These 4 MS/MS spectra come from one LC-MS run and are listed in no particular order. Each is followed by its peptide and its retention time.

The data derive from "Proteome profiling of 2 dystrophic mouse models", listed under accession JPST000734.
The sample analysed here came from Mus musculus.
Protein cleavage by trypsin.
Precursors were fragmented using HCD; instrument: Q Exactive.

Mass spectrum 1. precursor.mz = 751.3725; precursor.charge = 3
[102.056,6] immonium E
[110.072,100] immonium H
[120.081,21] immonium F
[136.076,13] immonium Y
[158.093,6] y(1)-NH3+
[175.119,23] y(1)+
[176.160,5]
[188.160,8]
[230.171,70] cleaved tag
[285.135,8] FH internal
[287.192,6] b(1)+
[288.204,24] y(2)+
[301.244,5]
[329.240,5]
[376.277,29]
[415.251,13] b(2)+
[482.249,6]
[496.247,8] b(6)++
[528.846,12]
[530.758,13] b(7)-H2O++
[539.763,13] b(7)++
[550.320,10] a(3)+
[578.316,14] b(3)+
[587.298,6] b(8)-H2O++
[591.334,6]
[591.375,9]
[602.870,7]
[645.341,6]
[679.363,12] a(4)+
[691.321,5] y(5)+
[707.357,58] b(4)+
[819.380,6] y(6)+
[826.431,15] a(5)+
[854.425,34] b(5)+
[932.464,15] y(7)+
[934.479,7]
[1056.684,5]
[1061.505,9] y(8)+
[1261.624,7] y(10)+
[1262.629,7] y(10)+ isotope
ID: (+229.16)-GQYEFHSLEIQNC(+57.02)ELR
Probability correct: 99%
Eluted at 41.3 min

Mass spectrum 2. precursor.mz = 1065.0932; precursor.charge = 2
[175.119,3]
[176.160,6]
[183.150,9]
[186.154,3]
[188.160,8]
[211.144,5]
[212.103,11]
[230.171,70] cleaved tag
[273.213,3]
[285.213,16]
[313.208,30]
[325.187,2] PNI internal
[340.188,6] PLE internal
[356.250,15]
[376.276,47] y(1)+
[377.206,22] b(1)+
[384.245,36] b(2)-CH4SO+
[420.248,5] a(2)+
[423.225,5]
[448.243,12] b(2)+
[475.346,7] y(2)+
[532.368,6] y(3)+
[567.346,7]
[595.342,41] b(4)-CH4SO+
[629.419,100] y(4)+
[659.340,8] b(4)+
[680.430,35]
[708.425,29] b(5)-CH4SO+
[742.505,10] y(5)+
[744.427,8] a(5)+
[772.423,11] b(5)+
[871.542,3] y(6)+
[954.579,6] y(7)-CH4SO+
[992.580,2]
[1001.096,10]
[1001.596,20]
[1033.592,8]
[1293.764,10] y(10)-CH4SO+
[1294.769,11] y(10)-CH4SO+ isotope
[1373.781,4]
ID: (+229.16)-M(+15.99)APNIPLEM(+15.99)ELPGVK(+229.16)
Probability correct: 99%
Eluted at 51.7 min

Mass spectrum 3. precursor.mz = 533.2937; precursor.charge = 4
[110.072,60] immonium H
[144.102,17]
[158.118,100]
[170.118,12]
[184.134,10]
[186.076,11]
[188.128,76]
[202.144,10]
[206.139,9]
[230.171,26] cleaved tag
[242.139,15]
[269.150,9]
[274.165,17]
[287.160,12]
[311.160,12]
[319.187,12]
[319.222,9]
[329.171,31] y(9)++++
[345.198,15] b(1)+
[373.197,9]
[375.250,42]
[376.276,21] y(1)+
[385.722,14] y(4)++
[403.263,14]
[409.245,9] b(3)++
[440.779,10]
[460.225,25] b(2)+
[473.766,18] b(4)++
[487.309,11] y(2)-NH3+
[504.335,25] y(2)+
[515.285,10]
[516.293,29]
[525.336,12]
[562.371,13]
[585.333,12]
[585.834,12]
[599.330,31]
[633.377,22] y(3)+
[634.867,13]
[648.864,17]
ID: (+229.16)-DDK(+229.16)EM(+15.99)PAVHEQK(+229.16)
Probability correct: 99%
Eluted at 18.8 min

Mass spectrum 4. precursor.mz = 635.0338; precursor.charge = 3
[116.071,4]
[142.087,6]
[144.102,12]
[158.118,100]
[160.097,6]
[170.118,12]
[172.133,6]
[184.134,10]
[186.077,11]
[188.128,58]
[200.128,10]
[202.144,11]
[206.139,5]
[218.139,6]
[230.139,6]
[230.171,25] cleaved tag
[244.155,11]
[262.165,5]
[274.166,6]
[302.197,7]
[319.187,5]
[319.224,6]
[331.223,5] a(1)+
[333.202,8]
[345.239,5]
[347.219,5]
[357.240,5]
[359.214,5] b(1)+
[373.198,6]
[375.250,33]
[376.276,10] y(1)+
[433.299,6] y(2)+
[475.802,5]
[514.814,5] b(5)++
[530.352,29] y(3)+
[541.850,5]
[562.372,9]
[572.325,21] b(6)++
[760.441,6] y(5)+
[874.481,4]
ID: (+229.16)-EK(+229.16)SPQDTEPGK(+229.16)
Probability correct: 99%
Eluted at 19.5 min